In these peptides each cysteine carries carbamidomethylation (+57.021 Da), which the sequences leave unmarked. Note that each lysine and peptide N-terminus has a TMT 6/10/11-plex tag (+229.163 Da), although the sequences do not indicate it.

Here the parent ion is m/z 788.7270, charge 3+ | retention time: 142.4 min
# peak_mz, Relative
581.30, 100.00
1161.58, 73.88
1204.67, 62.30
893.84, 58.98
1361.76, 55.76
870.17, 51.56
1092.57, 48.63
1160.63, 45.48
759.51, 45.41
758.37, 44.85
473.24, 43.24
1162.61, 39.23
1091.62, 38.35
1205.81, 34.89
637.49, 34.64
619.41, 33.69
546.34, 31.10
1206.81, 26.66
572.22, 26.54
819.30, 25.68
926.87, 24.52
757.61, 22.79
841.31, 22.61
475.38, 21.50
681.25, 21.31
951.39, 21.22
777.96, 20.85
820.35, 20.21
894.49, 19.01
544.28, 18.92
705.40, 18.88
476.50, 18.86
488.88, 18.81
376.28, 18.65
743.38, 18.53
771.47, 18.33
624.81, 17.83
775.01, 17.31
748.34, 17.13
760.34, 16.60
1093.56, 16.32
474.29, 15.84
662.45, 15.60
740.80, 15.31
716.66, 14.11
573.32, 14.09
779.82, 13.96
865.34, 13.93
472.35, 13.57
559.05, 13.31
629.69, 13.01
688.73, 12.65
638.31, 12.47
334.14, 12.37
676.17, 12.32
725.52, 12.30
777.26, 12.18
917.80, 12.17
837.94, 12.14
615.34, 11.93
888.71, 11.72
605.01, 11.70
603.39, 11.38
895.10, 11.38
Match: SVGVGEFADLPLMAEFCHR
Chance of being right: 99%
Modified residues: only the fixed ones | Chemical formula: C102[13C]4H163N26[15N]O30S2 | Theoretical neutral mass: 2363.1605 Da | Bonds covered: 8 of 18 | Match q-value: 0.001 | From protein: 4-alpha-glucanotransferase (PAPYR_1866, A0ABQ8UTR8) | Order taken from the database: S1-G3, V4-E6, F7-D9, P11-M13, C17-R19
What each peak is: 472.35 = y3, 473.24 = b3, 474.29 = b3 isotope, 546.34 = b9 2+, 619.41 = y4, 637.49 = y10 2+, 748.34 = y5, 758.37 = b6, 819.30 = y6, 1091.62 = b9, 1160.63 = y9, 1204.67 = b10, 1205.81 = b10 isotope

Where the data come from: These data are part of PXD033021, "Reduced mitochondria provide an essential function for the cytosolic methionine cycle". The sample was sourced from Paratrimastix pyriformis. Conditions of this sample: material: cells; tmt channels: differential centrifugation subcellular fractions (LOPIT). Digestion of the proteins employed trypsin. Instrument: Orbitrap Fusion, CID. MS2 resolution: low (0.5 m/z tolerance).